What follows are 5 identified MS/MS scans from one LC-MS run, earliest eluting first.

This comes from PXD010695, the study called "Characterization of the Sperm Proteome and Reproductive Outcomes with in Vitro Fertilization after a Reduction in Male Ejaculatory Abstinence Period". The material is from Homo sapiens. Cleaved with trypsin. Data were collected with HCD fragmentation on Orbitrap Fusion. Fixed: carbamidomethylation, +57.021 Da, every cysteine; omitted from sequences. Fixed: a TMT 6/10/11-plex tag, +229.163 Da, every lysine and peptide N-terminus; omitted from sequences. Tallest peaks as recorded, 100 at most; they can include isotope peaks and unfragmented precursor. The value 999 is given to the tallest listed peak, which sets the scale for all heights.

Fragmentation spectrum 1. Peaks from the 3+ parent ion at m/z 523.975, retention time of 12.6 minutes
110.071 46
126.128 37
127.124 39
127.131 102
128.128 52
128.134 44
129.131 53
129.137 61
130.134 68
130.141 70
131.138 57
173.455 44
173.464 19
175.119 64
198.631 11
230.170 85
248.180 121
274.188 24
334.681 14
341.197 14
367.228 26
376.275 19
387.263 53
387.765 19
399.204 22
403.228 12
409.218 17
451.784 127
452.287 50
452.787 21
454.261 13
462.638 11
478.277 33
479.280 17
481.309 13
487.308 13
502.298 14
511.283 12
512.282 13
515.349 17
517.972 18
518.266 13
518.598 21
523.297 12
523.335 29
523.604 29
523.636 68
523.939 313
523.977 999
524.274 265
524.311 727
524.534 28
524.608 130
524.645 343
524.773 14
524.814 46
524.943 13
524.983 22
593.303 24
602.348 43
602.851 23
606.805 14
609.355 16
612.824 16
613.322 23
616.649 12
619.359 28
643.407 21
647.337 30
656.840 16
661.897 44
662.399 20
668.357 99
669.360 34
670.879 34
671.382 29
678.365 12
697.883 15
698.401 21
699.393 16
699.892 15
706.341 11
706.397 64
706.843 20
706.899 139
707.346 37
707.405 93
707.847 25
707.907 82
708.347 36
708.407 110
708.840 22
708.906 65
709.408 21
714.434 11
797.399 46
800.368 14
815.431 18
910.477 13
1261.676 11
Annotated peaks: 110.071 imm. H, 126.128 reporter ion, 127.124 reporter ion, 127.131 reporter ion, 128.128 reporter ion, 128.134 reporter ion, 129.131 reporter ion, 129.137 reporter ion, 130.134 reporter ion, 130.141 reporter ion, 131.138 reporter ion, 175.119 y1, 230.170 tag ion, 334.681 b4 2+, 367.228 b1, 387.263 y4 2+, 387.765 y4 2+ isotope, 399.204 b5 2+, 451.784 y5 2+, 452.287 y5 2+ isotope, 452.787 y5 2+ 2nd isotope, 454.261 b2, 515.349 y2-NH3, 517.972 p-H2O 3+, 523.977 p 3+, 524.311 p 3+ isotope, 524.645 p 3+ 2nd isotope, 602.348 y8 2+, 602.851 y8 2+ isotope, 643.407 y3-NH3, 668.357 b4, 669.360 b4 isotope, 698.401 b8 2+, 797.399 b5, 910.477 b6
Suggested sequence: HSVDELQKR 0.98
Modifications: only the fixed ones
Matched intensity: 58%
Protein's organism: Homo sapiens
Residues the ladder does not order: V3-D4, Q7-K8

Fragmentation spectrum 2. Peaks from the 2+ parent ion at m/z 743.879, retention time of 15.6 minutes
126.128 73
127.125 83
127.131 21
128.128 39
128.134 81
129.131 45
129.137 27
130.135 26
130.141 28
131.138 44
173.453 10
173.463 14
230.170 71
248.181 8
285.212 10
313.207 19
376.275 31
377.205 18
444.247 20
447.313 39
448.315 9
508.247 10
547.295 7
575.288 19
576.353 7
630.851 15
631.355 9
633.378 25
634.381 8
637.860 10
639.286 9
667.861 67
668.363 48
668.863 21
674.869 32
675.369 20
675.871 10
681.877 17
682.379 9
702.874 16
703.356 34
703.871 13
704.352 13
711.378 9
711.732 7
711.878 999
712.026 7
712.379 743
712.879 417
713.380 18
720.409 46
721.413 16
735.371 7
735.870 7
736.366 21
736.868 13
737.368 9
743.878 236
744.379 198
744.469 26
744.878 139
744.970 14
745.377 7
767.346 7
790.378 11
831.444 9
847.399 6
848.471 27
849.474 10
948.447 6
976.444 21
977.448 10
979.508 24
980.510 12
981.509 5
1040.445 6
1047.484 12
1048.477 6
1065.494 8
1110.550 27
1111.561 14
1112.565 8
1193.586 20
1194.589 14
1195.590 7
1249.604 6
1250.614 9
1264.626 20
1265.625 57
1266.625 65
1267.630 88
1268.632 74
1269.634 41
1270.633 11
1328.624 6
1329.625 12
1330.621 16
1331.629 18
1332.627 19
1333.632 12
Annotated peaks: 126.128 reporter ion, 127.125 reporter ion, 127.131 reporter ion, 128.128 reporter ion, 128.134 reporter ion, 129.131 reporter ion, 129.137 reporter ion, 130.135 reporter ion, 130.141 reporter ion, 131.138 reporter ion, 230.170 tag ion, 376.275 y1, 377.205 b1, 444.247 b2-CH4SO, 447.313 y2, 448.315 y2 isotope, 508.247 b2, 575.288 b3-CH4SO, 576.353 y3, 633.378 y4, 634.381 y4 isotope, 639.286 b3, 711.878 p-CH4SO 2+, 712.379 p-CH4SO 2+ isotope, 712.879 p-CH4SO 2+ 2nd isotope, 713.380 p-CH4SO 2+ 3rd isotope, 720.409 y5, 721.413 y5 isotope, 735.371 p-NH3 2+, 735.870 p-NH3 2+ isotope, 743.878 p 2+, 744.379 p 2+ isotope, 744.878 p 2+ 2nd isotope, 745.377 p 2+ 3rd isotope, 767.346 b4, 790.378 b5-CH4SO, 831.444 y6-NH3, 847.399 b6-CH4SO, 848.471 y6, 849.474 y6 isotope, 976.444 b7-CH4SO, 977.448 b7-CH4SO isotope, 979.508 y7, 980.510 y7 isotope, 981.509 y7 2nd isotope, 1040.445 b7, 1047.484 b8-CH4SO, 1110.550 y8, 1111.561 y8 isotope, 1112.565 y8 2nd isotope
Suggested sequence: M(ox)MMQSGEAK 0.90
Modifications: oxidation on M1
Matched intensity: 79%
Protein's organism: Homo sapiens
Residues the ladder does not order: none

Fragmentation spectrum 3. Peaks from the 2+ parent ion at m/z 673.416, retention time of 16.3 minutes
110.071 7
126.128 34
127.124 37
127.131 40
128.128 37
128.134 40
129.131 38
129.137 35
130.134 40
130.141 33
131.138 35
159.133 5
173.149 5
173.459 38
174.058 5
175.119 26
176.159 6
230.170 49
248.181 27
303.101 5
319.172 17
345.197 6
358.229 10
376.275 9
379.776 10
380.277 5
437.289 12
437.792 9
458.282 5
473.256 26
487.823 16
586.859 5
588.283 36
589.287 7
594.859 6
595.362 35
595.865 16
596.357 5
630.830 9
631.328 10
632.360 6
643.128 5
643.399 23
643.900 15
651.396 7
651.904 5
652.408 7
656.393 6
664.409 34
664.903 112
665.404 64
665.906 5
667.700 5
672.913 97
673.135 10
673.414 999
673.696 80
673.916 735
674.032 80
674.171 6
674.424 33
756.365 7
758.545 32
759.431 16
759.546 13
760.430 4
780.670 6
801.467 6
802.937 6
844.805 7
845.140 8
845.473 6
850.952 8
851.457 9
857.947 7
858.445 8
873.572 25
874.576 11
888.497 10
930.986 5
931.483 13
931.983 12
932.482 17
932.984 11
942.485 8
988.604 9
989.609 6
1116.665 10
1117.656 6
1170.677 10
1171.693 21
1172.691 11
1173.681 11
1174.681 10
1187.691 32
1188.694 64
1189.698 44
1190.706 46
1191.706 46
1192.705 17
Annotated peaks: 126.128 reporter ion, 127.124 reporter ion, 127.131 reporter ion, 128.128 reporter ion, 128.134 reporter ion, 129.131 reporter ion, 129.137 reporter ion, 130.134 reporter ion, 130.141 reporter ion, 131.138 reporter ion, 175.119 y1, 230.170 tag ion, 358.229 b1, 379.776 y4 2+, 380.277 y4 2+ isotope, 437.289 y5 2+, 437.792 y5 2+ isotope, 473.256 b2, 588.283 b3, 589.287 b3 isotope, 664.409 p-H2O 2+, 664.903 p-NH3 2+, 665.404 p-NH3 2+ isotope, 665.906 p-NH3 2+ 2nd isotope, 673.414 p 2+, 673.916 p 2+ isotope, 674.424 p 2+ 2nd isotope, 758.545 y4, 759.546 y4 isotope, 873.572 y5, 874.576 y5 isotope, 988.604 y6, 989.609 y6 isotope
Suggested sequence: QDDILKR 0.99
Modifications: only the fixed ones
Matched intensity: 71%
Protein's organism: Homo sapiens
Residues the ladder does not order: I4-K6

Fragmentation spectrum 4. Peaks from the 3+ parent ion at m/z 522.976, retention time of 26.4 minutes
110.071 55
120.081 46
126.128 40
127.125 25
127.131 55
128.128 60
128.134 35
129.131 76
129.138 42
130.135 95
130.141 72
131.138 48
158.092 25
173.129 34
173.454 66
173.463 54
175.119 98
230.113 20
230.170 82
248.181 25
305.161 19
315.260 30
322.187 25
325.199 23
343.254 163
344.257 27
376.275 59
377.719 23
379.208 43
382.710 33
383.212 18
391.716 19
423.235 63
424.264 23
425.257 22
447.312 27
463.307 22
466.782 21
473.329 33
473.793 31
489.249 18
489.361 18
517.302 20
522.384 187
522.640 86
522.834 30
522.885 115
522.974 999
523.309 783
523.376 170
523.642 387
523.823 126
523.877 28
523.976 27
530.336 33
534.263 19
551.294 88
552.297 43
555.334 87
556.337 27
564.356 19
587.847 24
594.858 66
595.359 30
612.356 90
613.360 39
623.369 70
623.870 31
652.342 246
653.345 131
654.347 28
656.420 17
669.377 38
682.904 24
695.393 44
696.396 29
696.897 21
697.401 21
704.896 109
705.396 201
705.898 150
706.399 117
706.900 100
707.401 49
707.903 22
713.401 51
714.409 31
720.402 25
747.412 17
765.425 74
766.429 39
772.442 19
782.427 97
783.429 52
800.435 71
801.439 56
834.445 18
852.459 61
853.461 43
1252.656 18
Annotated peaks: 120.081 imm. F, 126.128 reporter ion, 127.125 reporter ion, 127.131 reporter ion, 128.128 reporter ion, 128.134 reporter ion, 129.131 reporter ion, 129.138 reporter ion, 130.135 reporter ion, 130.141 reporter ion, 131.138 reporter ion, 158.092 y1-NH3, 175.119 y1, 230.170 tag ion, 305.161 y2-NH3, 322.187 y2, 379.208 y3, 424.264 b3 2+, 473.793 b4 2+, 517.302 p-NH3 3+, 522.974 p 3+, 523.309 p 3+ isotope, 523.642 p 3+ 2nd isotope, 523.976 p 3+ 3rd isotope, 530.336 b5 2+, 594.858 b6 2+, 595.359 b6 2+ isotope, 623.369 b7 2+, 623.870 b7 2+ isotope, 720.402 y6
Suggested sequence: MKEVLEGFR 0.99
Modifications: only the fixed ones
Matched intensity: 46%
Protein's organism: Homo sapiens
Residues the ladder does not order: M1-E3
Another precursor seems to contribute: LPDGTSLTQTFR [z=3] - 423.235 y3, 551.294 y4, 555.334 b3, 612.356 b4, 652.342 y5, 713.401 b5, 765.425 y6, 800.435 b6, 852.459 y7

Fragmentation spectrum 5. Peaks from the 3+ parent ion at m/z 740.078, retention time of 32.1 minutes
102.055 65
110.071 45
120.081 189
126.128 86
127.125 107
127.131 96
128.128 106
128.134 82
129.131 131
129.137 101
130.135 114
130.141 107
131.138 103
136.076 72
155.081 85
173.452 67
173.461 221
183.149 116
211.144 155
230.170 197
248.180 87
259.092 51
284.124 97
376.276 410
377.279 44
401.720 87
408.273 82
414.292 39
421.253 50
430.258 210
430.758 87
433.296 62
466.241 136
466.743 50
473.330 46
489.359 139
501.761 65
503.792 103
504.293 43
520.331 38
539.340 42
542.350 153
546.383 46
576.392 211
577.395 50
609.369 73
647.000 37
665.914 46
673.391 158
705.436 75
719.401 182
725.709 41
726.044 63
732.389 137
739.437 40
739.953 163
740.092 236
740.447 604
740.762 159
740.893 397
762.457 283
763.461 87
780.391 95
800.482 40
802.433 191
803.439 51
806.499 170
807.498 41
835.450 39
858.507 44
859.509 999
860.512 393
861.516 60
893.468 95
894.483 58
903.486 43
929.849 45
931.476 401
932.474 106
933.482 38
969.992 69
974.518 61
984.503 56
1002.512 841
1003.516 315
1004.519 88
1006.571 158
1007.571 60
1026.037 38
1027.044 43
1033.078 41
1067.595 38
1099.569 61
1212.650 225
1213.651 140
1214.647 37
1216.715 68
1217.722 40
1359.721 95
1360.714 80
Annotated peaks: 102.055 imm. E, 120.081 imm. F, 126.128 reporter ion, 127.125 reporter ion, 127.131 reporter ion, 128.128 reporter ion, 128.134 reporter ion, 129.131 reporter ion, 129.137 reporter ion, 130.135 reporter ion, 130.141 reporter ion, 131.138 reporter ion, 155.081 internal PG, 183.149 internal PL-CO, 211.144 internal PL, 230.170 tag ion, 259.092 internal EE, 284.124 internal PGE, 376.276 y1, 377.279 y1 isotope, 414.292 b2, 421.253 y6-H2O 2+, 430.258 y6 2+, 430.758 y6 2+ isotope, 489.359 y2, 503.792 y7 2+, 504.293 y7 2+ isotope, 542.350 b3, 576.392 y3, 577.395 y3 isotope, 673.391 b4, 705.436 y4, 762.457 y5, 763.461 y5 isotope, 802.433 b5, 803.439 b5 isotope, 859.509 y6, 860.512 y6 isotope, 861.516 y6 2nd isotope, 903.486 a6, 931.476 b6, 932.474 b6 isotope, 933.482 b6 2nd isotope, 974.518 a7, 984.503 b7-H2O, 1002.512 b7, 1003.516 b7 isotope, 1004.519 b7 2nd isotope, 1006.571 y7, 1007.571 y7 isotope, 1099.569 b8, 1212.650 b9, 1213.651 b9 isotope, 1214.647 b9 2nd isotope, 1216.715 y9, 1217.722 y9 isotope, 1359.721 b10, 1360.714 b10 isotope
Suggested sequence: LAQMEEAPLFPGESIK 0.99
Modifications: only the fixed ones
Matched intensity: 68%
Protein's organism: Homo sapiens
Residues the ladder does not order: L1-A2